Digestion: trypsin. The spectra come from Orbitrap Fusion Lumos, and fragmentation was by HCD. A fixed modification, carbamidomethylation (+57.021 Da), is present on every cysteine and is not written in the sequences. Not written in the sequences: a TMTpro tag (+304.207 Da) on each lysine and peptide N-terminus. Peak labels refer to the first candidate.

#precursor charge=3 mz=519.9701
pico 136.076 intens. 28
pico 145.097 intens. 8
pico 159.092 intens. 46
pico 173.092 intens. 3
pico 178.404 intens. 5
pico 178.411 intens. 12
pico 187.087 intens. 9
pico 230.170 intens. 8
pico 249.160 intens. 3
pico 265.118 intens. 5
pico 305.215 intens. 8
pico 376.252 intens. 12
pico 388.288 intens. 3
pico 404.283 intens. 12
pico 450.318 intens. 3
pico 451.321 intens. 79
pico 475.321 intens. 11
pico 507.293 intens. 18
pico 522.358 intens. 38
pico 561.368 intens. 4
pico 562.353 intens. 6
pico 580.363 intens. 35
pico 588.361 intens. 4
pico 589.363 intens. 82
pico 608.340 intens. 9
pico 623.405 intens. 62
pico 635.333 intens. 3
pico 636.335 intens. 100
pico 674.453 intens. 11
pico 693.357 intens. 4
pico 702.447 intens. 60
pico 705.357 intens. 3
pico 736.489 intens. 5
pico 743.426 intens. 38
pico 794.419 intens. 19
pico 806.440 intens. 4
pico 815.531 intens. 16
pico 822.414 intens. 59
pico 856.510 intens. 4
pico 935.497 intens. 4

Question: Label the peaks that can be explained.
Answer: 451.32 y1 +K, 522.36 y2 +A, 623.41 y3 +T, 736.49 y4 +I, 376.25 b1 +A, 507.29 b2 +M, 636.34 b3 +E, 822.41 b4 +W, 935.50 b5 +I, 608.34 a3, 794.42 a4, 145.10 internal TA-CO, 173.09 internal TA, 159.09 imm. W, 305.22 whole tag

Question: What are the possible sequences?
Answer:
  AMEWITAK - 0.99

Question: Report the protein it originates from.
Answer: ATP-dependent 6-phosphofructokinase, platelet type (PFKP, Q01813), residues 693 to 700.

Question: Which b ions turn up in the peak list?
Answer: b1, b2, b3, b4 and b5.

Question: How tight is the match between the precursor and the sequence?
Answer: The calculated m/z is 519.9700, so the error is +0.2 ppm.

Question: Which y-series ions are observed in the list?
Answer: y1, y2, y3 and y4.